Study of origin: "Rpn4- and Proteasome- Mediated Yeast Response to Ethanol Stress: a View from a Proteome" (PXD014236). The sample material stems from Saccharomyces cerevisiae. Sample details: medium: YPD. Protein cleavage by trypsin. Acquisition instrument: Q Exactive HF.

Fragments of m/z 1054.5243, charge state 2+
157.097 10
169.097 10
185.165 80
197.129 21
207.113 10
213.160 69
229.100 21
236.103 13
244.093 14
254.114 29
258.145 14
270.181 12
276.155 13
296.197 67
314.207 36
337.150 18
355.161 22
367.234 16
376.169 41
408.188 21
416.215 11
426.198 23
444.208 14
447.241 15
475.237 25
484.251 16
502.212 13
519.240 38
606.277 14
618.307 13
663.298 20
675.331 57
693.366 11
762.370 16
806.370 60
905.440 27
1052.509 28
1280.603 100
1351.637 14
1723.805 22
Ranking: {"VITAPSSTAPMFVMGVNEEK": "99%"}
PTMs: none
Molecular formula: C92H150N22O30S2
Calculated monoisotopic mass: 2107.0330 Da
Mass error: +0.5 ppm
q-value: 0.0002
Precursor neutral mass: 2107.034 Da
Stretches of unproven order: V1-I2, P5-T8, P10-M11, N17-E18, E19-K20
Fragment matches:
1280.603 → y11
185.165 → a2
213.160 → b2
296.197 → b3-H2O
806.370 → y7
675.331 → y6
376.169 → PMF internal
519.240 → y4
314.207 → b3
1052.509 → y9
905.440 → y8
475.237 → PMFV internal
1723.805 → y16
229.100 → PM internal
663.298 → PMFVMG internal
367.234 → b4-H2O
244.093 → NE internal
606.277 → PMFVM internal
258.145 → y2-H2O
444.208 → PSSTA internal
1351.637 → y12
502.212 → y4-NH3
618.307 → y5
276.155 → y2
169.097 → AP internal
157.097 → GV internal